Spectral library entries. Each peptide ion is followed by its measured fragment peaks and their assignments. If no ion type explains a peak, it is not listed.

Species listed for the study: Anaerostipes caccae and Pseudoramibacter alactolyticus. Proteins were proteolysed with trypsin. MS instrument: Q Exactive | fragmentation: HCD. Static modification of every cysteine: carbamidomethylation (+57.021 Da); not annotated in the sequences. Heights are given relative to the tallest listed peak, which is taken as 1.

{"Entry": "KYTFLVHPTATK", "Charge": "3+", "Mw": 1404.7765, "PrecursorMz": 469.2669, "x": [110.072,120.081,129.102,130.086,136.076,147.113,173.092,181.098,199.107,221.128,230.151,235.119,237.124,247.109,248.161,249.123,252.134,259.154,261.160,265.120,270.145,292.167,319.197,327.682,362.207,394.175,402.234,412.184,420.247,433.758,499.289,507.296,517.296,557.813,636.345,637.339,653.362,654.359,735.405,752.432,753.429,866.508,1013.564], "h": [0.904,0.268,1.000,0.227,0.304,0.268,0.046,0.044,0.051,0.225,0.045,0.061,0.076,0.079,0.112,0.144,0.068,0.085,0.049,0.092,0.062,0.063,0.081,0.093,0.089,0.104,0.049,0.045,0.116,0.066,0.091,0.088,0.703,0.073,0.137,0.053,0.061,0.182,0.050,0.124,0.193,0.151,0.070], "assignment": ["immonium H","immonium F","y1-H2O","y1-NH3","immonium Y","y1","int TA","int PT-H2O","int PT","int TF-CO","y2-H2O","int HP","int YT-CO","int YT-H2O","y2","int TF","int PTA-H2O","y5²⁺","int FL","int YT","int PTA","b2","y3","y6²⁺","int TFL","int YTF-H2O","y4-H2O","int YTF","y4","y8²⁺","y5-H2O","y9²⁺","y5","y10²⁺","b5-NH3","y6-NH3","b5","y6","b6-NH3","b6","y7","y8","y9"]}
Certainty: very high

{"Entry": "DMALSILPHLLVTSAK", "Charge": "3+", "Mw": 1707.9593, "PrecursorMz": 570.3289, "x": [129.102,130.086,147.113,157.134,185.129,201.123,207.125,218.150,219.080,229.064,235.119,247.075,251.151,254.150,272.161,296.197,305.183,314.208,318.112,348.203,385.244,406.230,434.767,461.287,474.287,483.293,505.299,539.836,560.354,618.383,639.894,661.405,696.436,731.468,868.526,947.564,965.580,1078.660,1278.786], "h": [0.045,0.022,0.051,0.097,0.059,0.193,0.027,0.026,0.798,0.028,0.169,0.594,0.028,0.078,0.094,0.170,0.030,0.098,0.314,0.064,0.077,0.066,0.186,0.060,0.024,0.459,0.068,0.118,0.095,0.126,0.127,0.055,0.041,0.184,0.121,0.040,1.000,0.116,0.061], "assignment": ["y1-H2O","y1-NH3","y1","int AL-CO","int AL","y2-NH3","int PH-CO","y2","a2","b2-H2O","int PH","b2","int HL","int ALS-H2O","int ALS","int LSI-H2O","y3","int LSI","b3","int LPH","int ALSI","y4","y8²⁺","int ILPH","y9-H2O²⁺","y9²⁺","y5","y10²⁺","int PHLLV","y6","y12²⁺","int PHLLVT","y13²⁺","y7","y8","y9-H2O","y9","y10","y12"]}
Certainty: very high

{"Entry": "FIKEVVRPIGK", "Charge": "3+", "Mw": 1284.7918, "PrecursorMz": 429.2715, "x": [101.108,102.055,120.081,129.102,130.086,147.112,186.123,204.134,233.164,240.134,258.144,261.159,371.228,396.260,414.271,440.273,449.278,504.813,513.327,569.864,570.370,669.435,768.507,879.539,880.524,897.549], "h": [0.061,0.034,1.000,0.881,0.127,0.119,0.046,0.088,0.568,0.074,0.048,0.037,0.036,0.049,0.049,0.044,0.087,0.107,0.401,0.050,0.109,0.131,0.212,0.068,0.042,0.314], "assignment": ["immonium K","immonium E","immonium F","y1-H2O","y1-NH3","y1","b3-H2O²⁺","y2","a2","int KE-H2O","int KE","b2","int IKE","y4-H2O","y4","y8-H2O²⁺","y8²⁺","y9-NH3²⁺","y9²⁺","y10²⁺","y5","y6","y7","y8-H2O","y8-NH3","y8"]}
Certainty: very high

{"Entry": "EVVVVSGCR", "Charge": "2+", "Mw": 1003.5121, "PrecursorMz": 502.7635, "x": [72.081,84.045,102.055,112.087,133.043,158.092,171.149,175.119,187.108,199.144,201.123,211.108,218.059,229.118,298.212,305.091,310.176,318.123,328.186,375.144,392.171,409.245,427.255,462.176,479.203,560.260,561.245,578.271,659.329,677.339,759.380,776.407], "h": [1.000,0.046,0.081,0.037,0.023,0.043,0.309,0.151,0.016,0.178,0.750,0.106,0.019,0.547,0.020,0.018,0.175,0.039,0.173,0.040,0.111,0.051,0.037,0.059,0.511,0.014,0.031,0.703,0.012,0.503,0.011,0.371], "assignment": ["immonium V","immonium E-H2O","a1","immonium R-NH3","immonium C(cam)","y1-NH3","int VV-CO","y1","int VS","int VV","a2","b2-H2O","int GC","b2","int VVV","int SGC","b3-H2O","y2-NH3","b3","y3-NH3","y3","b4-H2O","b4","y4-NH3","y4","y5-H2O","y5-NH3","y5","y6-H2O","y6","y7-NH3","y7"]}
Certainty: very high